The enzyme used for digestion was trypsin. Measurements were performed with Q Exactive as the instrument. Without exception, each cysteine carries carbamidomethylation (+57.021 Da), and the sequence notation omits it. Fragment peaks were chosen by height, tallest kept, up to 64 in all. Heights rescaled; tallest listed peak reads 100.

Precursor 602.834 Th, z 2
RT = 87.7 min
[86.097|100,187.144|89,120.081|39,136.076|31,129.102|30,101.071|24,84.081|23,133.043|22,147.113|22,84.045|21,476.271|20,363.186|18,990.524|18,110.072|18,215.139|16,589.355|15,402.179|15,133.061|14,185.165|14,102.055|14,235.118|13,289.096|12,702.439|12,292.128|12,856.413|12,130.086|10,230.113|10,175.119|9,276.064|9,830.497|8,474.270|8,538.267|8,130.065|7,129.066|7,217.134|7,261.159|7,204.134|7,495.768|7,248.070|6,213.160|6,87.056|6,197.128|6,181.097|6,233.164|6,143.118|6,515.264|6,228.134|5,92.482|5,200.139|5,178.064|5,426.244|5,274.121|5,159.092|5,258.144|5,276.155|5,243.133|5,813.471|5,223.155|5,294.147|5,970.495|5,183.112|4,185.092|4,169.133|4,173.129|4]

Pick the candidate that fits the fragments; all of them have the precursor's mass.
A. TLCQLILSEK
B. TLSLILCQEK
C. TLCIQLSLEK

A
Matches (b and y ions) = 10 for A, 5 for B and 8 for C.

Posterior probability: 0.99
Assigned peaks: 84.045 (imm E-H2O); 84.081 (imm K-NH3); 86.097 (imm L/I); 101.071 (imm Q); 102.055 (imm E); 129.102 (y1-H2O); 130.086 (y1-NH3); 133.043 (imm C(cam)); 147.113 (y1); 187.144 (a2); 197.128 (b2-H2O); 215.139 (b2); 258.144 (y2-H2O); 274.121 (internal-LC); 276.155 (y2); 289.096 (internal-CQ); 363.186 (y3); 402.179 (internal-LCQ); 476.271 (y4); 495.768 (y8 2+); 515.264 (internal-LCQL); 589.355 (y5); 702.439 (y6); 813.471 (y7-NH3); 830.497 (y7); 990.524 (y8)